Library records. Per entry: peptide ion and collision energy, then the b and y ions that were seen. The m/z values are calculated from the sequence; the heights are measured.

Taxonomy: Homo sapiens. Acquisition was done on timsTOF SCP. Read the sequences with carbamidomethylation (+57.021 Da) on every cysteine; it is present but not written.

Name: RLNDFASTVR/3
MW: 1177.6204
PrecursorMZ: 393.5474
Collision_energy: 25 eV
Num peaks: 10
270.192 35 b2
274.187 19 y2
375.235 31 y3
384.235 29 b3
462.267 37 y4
499.262 100 b4
533.304 35 y5
646.331 22 b5
680.373 4 y6
717.368 26 b6

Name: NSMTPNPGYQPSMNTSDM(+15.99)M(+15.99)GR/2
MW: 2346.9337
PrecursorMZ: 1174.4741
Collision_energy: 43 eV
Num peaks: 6
434.170 34 b4
645.266 90 b6
728.270 97 y6
962.404 91 b9
1090.462 100 b10
1258.486 54 y11

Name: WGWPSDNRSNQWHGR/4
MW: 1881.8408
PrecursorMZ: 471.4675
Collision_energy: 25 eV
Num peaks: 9
232.140 100 y2
244.108 19 b2
369.199 38 y3
555.279 66 y4
577.782 58 y9^2+
678.811 39 y11^2+
683.337 8 y5
727.338 82 y12^2+
884.412 34 y7

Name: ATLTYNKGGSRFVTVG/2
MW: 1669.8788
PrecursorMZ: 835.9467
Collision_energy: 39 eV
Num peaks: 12
286.176 39 b3
387.224 66 b4
522.292 34 y5
550.287 29 b5
664.330 14 b6
678.393 32 y6
792.425 21 b7
849.446 18 b8
879.468 100 y9
906.468 15 b9
1007.563 42 y10
1121.606 12 y11